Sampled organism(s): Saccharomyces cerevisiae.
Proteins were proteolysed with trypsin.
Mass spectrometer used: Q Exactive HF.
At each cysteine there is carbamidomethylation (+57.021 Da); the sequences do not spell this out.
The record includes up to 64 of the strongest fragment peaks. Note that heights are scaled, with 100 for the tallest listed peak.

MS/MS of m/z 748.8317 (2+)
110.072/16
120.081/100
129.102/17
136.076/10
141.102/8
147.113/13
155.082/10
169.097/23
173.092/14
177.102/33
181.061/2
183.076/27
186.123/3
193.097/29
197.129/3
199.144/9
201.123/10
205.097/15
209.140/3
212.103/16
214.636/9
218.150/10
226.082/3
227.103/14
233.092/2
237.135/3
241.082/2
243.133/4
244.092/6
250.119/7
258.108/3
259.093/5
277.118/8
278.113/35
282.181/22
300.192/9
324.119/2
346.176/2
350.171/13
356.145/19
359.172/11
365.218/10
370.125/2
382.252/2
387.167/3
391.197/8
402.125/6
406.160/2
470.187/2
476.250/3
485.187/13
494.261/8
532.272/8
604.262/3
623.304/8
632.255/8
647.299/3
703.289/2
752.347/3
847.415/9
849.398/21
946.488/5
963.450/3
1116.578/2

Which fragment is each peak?
147.113 y1 +K | 218.150 y2 +A | 365.218 y3 +F | 494.261 y4 +E | 623.304 y5 +E | 752.347 y6 +E | 849.398 y7 +P | 963.450 y8 +N | 258.108 b3 +EAG | 129.102 y1-H2O | 201.123 y2-NH3 | 476.250 y4-H2O | 183.076 b2-H2O | 387.167 b4-H2O | 173.092 a2 | 356.145 PEE internal | 406.160 EEF internal | 470.187 ENPE internal | 485.187 PEEE internal | 632.255 PEEEF internal | 703.289 PEEEFA internal | 120.081 imm F

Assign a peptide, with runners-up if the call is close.
EAGFENPEEEFAK
Certainty: 99%

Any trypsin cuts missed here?
Zero missed sites.

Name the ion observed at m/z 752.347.
m/z 752.347 is assigned as y6, that is, the last 6 residues (EEEFAK), charge 1+.

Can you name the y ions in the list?
y1, y2, y3, y4, y5, y6, y7 and y8.